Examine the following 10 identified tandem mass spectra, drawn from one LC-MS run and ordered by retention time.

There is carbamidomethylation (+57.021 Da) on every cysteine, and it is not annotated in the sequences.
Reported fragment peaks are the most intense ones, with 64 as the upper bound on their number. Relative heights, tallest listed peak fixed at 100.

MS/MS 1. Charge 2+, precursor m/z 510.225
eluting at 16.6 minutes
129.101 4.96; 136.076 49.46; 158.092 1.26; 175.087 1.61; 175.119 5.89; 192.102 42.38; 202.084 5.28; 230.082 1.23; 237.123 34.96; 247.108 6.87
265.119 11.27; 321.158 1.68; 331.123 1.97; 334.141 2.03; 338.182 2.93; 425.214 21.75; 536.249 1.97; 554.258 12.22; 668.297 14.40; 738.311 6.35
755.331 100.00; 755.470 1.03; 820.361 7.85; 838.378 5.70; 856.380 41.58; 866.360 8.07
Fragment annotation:
- 175.119: y1
- 338.182: y2
- 425.214: y3
- 554.258: y4
- 668.297: y5
- 755.331: y6
- 856.380: y7
- 265.119: b2
- 158.092: y1-NH3
- 321.158: y2-NH3
- 536.249: y4-H2O
- 738.311: y6-NH3
- 247.108: b2-H2O
- 334.141: b3-H2O
- 237.123: a2
- 202.084: int(SN)
- 331.123: int(SNE)
- 136.076: imm. Y
Peptide matches: {"YTSNESYR": 0.99}
PTMs: none | Calculated monoisotopic mass: 1018.4356 Da | Cleavages seen: 7 of 7 | Protein: Peroxisome assembly protein 22, putative (PF3D7_1147900, Q8IHP2)

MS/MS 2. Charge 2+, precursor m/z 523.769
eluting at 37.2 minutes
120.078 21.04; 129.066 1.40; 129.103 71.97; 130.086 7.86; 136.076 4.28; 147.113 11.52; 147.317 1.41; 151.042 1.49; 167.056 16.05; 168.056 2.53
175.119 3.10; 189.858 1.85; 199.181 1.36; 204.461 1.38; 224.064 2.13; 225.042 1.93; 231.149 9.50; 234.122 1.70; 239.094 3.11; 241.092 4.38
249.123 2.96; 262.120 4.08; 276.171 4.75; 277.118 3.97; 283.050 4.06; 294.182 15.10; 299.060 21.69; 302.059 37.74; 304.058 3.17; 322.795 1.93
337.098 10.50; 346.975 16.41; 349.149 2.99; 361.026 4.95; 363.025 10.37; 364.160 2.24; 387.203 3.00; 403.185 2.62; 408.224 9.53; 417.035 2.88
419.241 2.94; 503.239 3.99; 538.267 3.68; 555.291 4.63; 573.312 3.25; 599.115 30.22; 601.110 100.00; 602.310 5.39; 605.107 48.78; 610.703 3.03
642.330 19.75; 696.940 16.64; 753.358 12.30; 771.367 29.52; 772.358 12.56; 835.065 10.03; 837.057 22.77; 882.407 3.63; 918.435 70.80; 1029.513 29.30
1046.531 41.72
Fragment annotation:
- 147.113: y1
- 294.182: y2
- 408.224: y3
- 555.291: y4
- 642.330: y5
- 771.367: y6
- 918.435: y7
- 276.171: b2
- 753.358: b6
- 129.103: y1-H2O
- 130.086: y1-NH3
- 538.267: y4-NH3
- 387.203: b3-H2O
- 882.407: b7-H2O
- 1046.531: p
- 349.149: int(SFN)
Peptide matches: {"KFESFNFK": 0.99}
PTMs: none | Calculated monoisotopic mass: 1045.5233 Da | Cleavages seen: 7 of 7 | Protein: ATP synthase subunit alpha (PF3D7_0217100, O96252)

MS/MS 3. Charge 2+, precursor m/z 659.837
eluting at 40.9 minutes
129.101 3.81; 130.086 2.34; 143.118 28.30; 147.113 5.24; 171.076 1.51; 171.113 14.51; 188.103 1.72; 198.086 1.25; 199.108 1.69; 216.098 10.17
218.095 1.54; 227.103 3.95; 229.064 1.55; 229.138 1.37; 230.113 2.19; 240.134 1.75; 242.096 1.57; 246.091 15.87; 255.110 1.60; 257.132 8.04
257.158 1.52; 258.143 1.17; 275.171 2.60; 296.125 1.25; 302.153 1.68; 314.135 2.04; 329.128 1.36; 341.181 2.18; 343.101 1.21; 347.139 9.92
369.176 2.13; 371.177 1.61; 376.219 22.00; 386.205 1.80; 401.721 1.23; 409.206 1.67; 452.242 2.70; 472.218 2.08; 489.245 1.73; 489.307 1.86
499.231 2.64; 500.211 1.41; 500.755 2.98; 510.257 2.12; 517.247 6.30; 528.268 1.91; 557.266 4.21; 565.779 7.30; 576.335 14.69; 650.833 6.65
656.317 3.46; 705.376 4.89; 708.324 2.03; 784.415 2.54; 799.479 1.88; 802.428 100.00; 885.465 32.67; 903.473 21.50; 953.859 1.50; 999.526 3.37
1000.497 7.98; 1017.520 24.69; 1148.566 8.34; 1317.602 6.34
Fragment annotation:
- 147.113: y1
- 275.171: y2
- 376.219: y3
- 489.307: y4
- 576.335: y5
- 705.376: y6
- 802.428: y7
- 401.721: y7++
- 903.473: y8
- 452.242: y8++
- 1017.520: y9
- 1148.566: y10
- 171.113: b2
- 302.153: b3
- 517.247: b5
- 129.101: y1-H2O
- 130.086: y1-NH3
- 258.143: y2-NH3
- 784.415: y7-H2O
- 885.465: y8-H2O
- 1000.497: y9-NH3
- 500.755: y9-NH3++
- 565.779: y10-H2O++
- 499.231: b5-H2O
- 143.118: a2
- 489.245: a5
- 650.833: p-H2O++
- 188.103: int(NT-CO)
- 198.086: int(NT-H2O)
- 199.108: int(TP)
- 216.098: int(NT)
- 218.095: int(MN-CO)
- 227.103: int(PE)
- 230.113: int(TQ)
- 246.091: int(MN)
- 296.125: int(PES-H2O)
- 314.135: int(PES)
- 329.128: int(MNT-H2O)
- 347.139: int(MNT)
- 528.268: int(PESIT)
Peptide matches: {"GIMNTPESITQK": 0.99}
PTMs: none | Calculated monoisotopic mass: 1317.6599 Da | Cleavages seen: 10 of 11 | Protein: DnaJ protein, putative (PF3D7_0523400, Q8I3N0)

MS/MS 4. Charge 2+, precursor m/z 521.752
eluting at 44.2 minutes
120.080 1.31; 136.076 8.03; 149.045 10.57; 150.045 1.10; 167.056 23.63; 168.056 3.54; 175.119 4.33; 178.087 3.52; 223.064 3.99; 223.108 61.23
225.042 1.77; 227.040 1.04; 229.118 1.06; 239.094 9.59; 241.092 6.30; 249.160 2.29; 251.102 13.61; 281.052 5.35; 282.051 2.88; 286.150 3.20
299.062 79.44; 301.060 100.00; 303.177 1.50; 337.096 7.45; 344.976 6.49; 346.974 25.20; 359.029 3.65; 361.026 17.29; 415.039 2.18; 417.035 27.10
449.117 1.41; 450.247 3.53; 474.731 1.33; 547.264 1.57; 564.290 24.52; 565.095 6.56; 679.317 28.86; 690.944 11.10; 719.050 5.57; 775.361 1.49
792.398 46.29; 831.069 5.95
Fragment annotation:
- 175.119: y1
- 303.177: y2
- 450.247: y3
- 564.290: y4
- 679.317: y5
- 792.398: y6
- 251.102: b2
- 286.150: y2-NH3
- 547.264: y4-NH3
- 223.108: a2
- 120.080: imm. F
- 136.076: imm. Y
Peptide matches: {"SYLDNFQR": 0.99}
PTMs: none | Calculated monoisotopic mass: 1041.4880 Da | Cleavages seen: 6 of 7 | Protein: P-type sodium-transporting ATPase4 (ATP4, A0A143ZZK9)

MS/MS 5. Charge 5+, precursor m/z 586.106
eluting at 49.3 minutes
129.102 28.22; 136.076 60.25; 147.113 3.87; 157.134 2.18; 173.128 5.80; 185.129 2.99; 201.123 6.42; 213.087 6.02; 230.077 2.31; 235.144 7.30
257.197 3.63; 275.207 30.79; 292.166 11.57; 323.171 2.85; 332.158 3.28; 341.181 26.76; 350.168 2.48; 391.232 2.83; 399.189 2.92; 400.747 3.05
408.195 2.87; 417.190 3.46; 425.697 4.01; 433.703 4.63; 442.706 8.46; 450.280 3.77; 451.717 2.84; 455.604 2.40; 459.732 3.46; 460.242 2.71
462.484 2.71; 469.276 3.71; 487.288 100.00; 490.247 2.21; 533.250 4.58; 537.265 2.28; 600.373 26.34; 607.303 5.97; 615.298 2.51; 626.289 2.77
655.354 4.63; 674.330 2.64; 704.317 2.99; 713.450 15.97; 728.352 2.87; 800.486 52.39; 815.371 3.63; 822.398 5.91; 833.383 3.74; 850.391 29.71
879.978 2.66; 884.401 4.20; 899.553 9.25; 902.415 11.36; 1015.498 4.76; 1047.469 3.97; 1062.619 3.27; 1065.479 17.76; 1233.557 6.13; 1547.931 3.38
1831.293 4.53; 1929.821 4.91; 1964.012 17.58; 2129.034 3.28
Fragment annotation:
- 147.113: y1
- 275.207: y2
- 487.288: y4
- 600.373: y5
- 713.450: y6
- 800.486: y7
- 400.747: y7++
- 899.553: y8
- 450.280: y8++
- 1062.619: y9
- 1964.012: y17
- 655.354: y17+++
- 292.166: b2
- 391.232: b3
- 607.303: b5
- 850.391: b7
- 425.697: b7++
- 129.102: y1-H2O
- 257.197: y2-H2O
- 469.276: y4-H2O
- 235.144: y4-H2O++
- 704.317: b6-NH3
- 417.190: b7-NH3++
- 822.398: a7
- 173.128: int(VT-CO)
- 201.123: int(VT)
- 213.087: int(PD)
- 230.077: int(DN)
- 332.158: int(SYV-H2O)
- 341.181: int(PDK)
- 350.168: int(SYV)
- 136.076: imm. Y
Peptide matches: {"YKVTDNEICVRPTNSSYVSLIPDKK": 0.99}
PTMs: only the fixed ones | Calculated monoisotopic mass: 2925.4906 Da | Cleavages seen: 13 of 24 | Protein: Apical sushi protein (PF3D7_0405900, Q8I1W9)

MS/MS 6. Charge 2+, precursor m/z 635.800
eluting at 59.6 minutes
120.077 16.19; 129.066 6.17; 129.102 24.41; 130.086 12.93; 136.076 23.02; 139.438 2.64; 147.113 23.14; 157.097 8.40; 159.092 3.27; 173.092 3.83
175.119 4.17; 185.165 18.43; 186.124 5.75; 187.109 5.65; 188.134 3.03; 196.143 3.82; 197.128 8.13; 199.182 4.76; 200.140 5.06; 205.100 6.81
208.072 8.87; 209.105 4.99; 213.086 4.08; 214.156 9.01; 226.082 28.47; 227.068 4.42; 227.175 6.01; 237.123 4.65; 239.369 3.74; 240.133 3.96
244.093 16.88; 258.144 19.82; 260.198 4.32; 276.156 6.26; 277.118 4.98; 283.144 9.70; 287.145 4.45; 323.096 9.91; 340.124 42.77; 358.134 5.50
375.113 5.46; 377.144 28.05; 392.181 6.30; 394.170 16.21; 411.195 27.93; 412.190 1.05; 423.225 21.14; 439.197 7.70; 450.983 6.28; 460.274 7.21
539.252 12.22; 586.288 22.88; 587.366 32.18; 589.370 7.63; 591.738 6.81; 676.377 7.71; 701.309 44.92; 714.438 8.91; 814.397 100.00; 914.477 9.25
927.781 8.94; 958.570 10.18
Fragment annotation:
- 147.113: y1
- 276.156: y2
- 423.225: y3
- 586.288: y4
- 701.309: y5
- 814.397: y6
- 244.093: b2
- 358.134: b3
- 129.102: y1-H2O
- 130.086: y1-NH3
- 258.144: y2-H2O
- 226.082: b2-H2O
- 227.068: b2-NH3
- 340.124: b3-H2O
- 439.197: b4-H2O
- 277.118: int(FE)
- 392.181: int(IDY)
- 539.252: int(IDYF)
- 136.076: imm. Y
Peptide matches: {"ENNVIDYFEK": 0.99}
PTMs: none | Calculated monoisotopic mass: 1269.5877 Da | Cleavages seen: 8 of 9 | Protein: Protein disulfide-isomerase (PF3D7_1472600, Q8IKB2)

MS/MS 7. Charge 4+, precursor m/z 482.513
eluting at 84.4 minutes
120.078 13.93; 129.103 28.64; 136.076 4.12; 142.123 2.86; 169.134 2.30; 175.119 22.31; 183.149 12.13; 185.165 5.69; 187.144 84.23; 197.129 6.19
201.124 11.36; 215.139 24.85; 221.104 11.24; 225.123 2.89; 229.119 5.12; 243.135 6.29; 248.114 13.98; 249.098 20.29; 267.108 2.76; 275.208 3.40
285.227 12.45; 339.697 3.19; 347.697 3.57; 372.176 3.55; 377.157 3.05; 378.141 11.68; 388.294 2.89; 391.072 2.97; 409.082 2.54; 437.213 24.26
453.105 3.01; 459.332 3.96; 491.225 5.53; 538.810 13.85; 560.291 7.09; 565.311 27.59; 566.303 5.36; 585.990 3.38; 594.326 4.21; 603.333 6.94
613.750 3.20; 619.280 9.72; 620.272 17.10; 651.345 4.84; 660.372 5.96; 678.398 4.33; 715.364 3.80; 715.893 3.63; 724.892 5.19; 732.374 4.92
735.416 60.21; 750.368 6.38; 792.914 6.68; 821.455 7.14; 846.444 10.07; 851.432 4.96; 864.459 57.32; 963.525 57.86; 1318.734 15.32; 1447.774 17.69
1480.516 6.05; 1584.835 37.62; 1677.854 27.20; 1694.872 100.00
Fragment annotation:
- 175.119: y1
- 437.213: y3
- 565.311: y4
- 678.398: y5
- 339.697: y5++
- 735.416: y6
- 864.459: y7
- 963.525: y8
- 538.810: y9++
- 603.333: y10++
- 1318.734: y11
- 1447.774: y12
- 1584.835: y13
- 792.914: y13++
- 215.139: b2
- 851.432: b7
- 660.372: y5-H2O
- 846.444: y7-H2O
- 594.326: y10-H2O++
- 715.893: y12-NH3++
- 1694.872: y14-H2O
- 197.129: b2-H2O
- 187.144: a2
- 201.124: int(VE-CO)
- 225.123: int(EL-H2O)
- 229.119: int(VE)
- 243.135: int(EL)
- 249.098: int(HE-H2O)
- 267.108: int(HE)
- 372.176: int(ELE)
- 120.078: imm. F
Peptide matches: {"TLQHELEIVEGIKFDR": 0.99}
PTMs: none | Calculated monoisotopic mass: 1926.0211 Da | Cleavages seen: 13 of 15 | Protein: Heat shock protein 60 (PF3D7_1015600, Q8IJN9)

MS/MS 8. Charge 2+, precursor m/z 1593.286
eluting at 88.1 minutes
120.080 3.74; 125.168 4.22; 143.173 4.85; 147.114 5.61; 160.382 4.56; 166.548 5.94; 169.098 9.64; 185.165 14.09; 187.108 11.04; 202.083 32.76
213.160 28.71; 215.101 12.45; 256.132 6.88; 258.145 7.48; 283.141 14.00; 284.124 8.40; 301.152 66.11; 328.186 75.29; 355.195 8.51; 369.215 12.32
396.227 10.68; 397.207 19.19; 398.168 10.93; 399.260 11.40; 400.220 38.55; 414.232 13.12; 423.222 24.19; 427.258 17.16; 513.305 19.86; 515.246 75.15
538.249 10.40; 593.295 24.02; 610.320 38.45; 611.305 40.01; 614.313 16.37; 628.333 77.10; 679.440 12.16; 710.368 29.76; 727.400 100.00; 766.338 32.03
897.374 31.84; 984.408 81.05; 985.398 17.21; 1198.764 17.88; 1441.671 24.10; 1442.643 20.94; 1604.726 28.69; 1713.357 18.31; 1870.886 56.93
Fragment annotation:
- 147.114: y1
- 423.222: y3
- 538.249: y4
- 766.338: y6
- 897.374: y7
- 984.408: y8
- 1441.671: y13
- 1604.726: y14
- 213.160: b2
- 328.186: b3
- 427.258: b4
- 628.333: b6
- 727.400: b7
- 258.145: y2-H2O
- 610.320: b6-H2O
- 611.305: b6-NH3
- 710.368: b7-NH3
- 185.165: a2
- 399.260: a4
- 169.098: int(PA)
- 187.108: int(VS)
- 202.083: int(SN)
- 215.101: int(DV)
- 283.141: int(VSN-H2O)
- 301.152: int(VSN)
- 369.215: int(TPAV)
- 400.220: int(VSNV)
- 414.232: int(SNVI)
- 120.080: imm. F
Peptide matches: {"VIDVSNVIGTNTTPAVYSGSLLSMNNDFEK": 0.90}
PTMs: none | Calculated monoisotopic mass: 3184.5598 Da | Cleavages seen: 13 of 29 | Protein: Merozoite surface protein P92 (PF92, Q8ID66)

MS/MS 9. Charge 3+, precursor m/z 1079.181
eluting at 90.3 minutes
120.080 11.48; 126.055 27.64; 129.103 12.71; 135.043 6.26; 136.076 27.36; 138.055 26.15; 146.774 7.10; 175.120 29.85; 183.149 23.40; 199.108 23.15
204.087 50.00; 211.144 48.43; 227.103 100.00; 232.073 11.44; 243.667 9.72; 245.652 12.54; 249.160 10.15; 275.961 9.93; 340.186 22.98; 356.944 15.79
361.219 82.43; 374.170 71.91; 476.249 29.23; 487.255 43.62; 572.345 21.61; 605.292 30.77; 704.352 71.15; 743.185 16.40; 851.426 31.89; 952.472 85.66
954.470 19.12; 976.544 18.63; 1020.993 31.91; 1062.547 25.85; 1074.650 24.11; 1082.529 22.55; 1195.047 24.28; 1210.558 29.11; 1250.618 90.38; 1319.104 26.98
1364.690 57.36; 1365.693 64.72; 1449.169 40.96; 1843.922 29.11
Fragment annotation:
- 175.120: y1
- 361.219: y3
- 476.249: y4
- 605.292: y5
- 704.352: y6
- 851.426: y7
- 952.472: y8
- 1250.618: y11
- 1364.690: y12
- 1210.558: y21++
- 211.144: b2
- 340.186: b3
- 487.255: b4
- 183.149: a2
- 199.108: int(PE-CO)
- 227.103: int(PE)
- 374.170: int(PEF)
- 120.080: imm. F
- 136.076: imm. Y
- 1365.693: y12 M+1
Peptide matches: {"IPEFLTDENHPVGYCVNGIQTFVEDSVR": 0.90}
PTMs: only the fixed ones | Calculated monoisotopic mass: 3234.5292 Da | Cleavages seen: 13 of 27 | Protein: Secretory complex protein 61 gamma subunit (PF3D7_0210000, O96183)

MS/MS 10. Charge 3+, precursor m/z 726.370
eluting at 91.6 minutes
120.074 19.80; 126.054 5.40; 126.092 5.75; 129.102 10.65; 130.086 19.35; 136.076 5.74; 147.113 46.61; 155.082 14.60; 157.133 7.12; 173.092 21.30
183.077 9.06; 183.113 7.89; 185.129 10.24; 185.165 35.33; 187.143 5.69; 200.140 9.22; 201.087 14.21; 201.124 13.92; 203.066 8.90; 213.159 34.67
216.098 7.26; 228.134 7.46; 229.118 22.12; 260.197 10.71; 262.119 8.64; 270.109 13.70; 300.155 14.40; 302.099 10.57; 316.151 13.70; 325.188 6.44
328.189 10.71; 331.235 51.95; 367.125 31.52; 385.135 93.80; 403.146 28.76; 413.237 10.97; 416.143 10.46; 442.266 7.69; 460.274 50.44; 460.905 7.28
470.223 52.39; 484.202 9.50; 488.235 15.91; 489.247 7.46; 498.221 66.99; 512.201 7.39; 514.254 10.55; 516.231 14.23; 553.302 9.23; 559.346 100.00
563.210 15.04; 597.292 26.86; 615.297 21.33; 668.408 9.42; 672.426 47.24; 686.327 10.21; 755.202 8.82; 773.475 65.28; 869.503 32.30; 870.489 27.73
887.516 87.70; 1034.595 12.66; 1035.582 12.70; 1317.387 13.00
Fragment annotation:
- 147.113: y1
- 260.197: y2
- 331.235: y3
- 460.274: y4
- 559.346: y5
- 672.426: y6
- 773.475: y7
- 887.516: y8
- 1034.595: y9
- 201.087: b2
- 403.146: b4
- 516.231: b5
- 615.297: b6
- 129.102: y1-H2O
- 130.086: y1-NH3
- 442.266: y4-H2O
- 869.503: y8-H2O
- 870.489: y8-NH3
- 183.077: b2-H2O
- 270.109: b3-H2O
- 385.135: b4-H2O
- 498.221: b5-H2O
- 597.292: b6-H2O
- 173.092: a2
- 488.235: a5
- 157.133: int(LA-CO)
- 185.129: int(LA)
- 185.165: int(IV-CO)
- 201.124: int(DI-CO)
- 203.066: int(SD)
- 213.159: int(IV)
- 216.098: int(NT)
- 229.118: int(DI)
- 262.119: int(NF)
- 300.155: int(LAD)
- 302.099: int(ADD)
- 316.151: int(SDI)
- 328.189: int(DIV)
- 413.237: int(IVEA)
- 416.143: int(ADDN)
Peptide matches: {"EASDIVLADDNFNTIVEAIK": 0.99}
PTMs: none | Calculated monoisotopic mass: 2176.0899 Da | Cleavages seen: 13 of 19 | Protein: P-type Ca(2+) transporter (PF3D7_0106300, Q76NN8)

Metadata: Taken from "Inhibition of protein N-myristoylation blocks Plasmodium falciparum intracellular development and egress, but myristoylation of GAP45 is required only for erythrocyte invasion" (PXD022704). The sample was sourced from Plasmodium falciparum 3D7. Sample conditions: strain: 3D7; material: schizont-stage parasites (saponin-lysed infected erythrocytes); treatment: vehicle (DMSO); time: 11 hours labelling, 34 to 45 hours post-invasion; medium: RPMI 1640 with Albumax II; extract: YnMyr-labelled proteins, neutravidin enriched. Protein cleavage by trypsin. Measured on Q Exactive.